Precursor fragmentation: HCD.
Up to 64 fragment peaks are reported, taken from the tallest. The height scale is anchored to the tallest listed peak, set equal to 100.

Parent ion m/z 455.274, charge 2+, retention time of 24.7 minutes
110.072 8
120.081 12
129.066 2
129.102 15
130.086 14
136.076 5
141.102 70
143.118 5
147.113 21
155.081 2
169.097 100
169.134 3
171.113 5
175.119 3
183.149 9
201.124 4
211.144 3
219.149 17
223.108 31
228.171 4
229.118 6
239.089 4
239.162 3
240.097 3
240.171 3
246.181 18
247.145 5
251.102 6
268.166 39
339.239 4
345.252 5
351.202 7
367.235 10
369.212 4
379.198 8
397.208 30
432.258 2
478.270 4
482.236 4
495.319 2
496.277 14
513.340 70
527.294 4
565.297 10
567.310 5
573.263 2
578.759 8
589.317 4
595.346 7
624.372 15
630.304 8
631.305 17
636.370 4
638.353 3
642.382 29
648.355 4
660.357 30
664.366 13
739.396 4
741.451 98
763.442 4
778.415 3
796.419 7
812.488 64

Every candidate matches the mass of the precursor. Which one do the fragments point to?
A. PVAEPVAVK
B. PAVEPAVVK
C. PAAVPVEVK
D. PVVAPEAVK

Candidate B. Matched b and y ion counts: 9 for A, 13 for B, 7 for C and 6 for D.

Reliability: 0.99
Identified fragments: 129.102 y1-H2O | 130.086 y1-NH3 | 141.102 a2 | 143.118 internal-AV-CO | 147.113 y1 | 169.097 b2 | 171.113 internal-AV | 201.124 internal-VE-CO | 228.171 y2-H2O | 229.118 internal-VE | 240.171 a3 | 246.181 y2 | 268.166 b3 | 345.252 y3 | 367.235 internal-PAVV | 369.212 a4 | 379.198 b4-H2O | 397.208 b4 | 513.340 y5 | 565.297 b6 | 624.372 y6-H2O | 636.370 a7 | 642.382 y6 | 664.366 b7 | 741.451 y7 | 763.442 b8 | 812.488 y8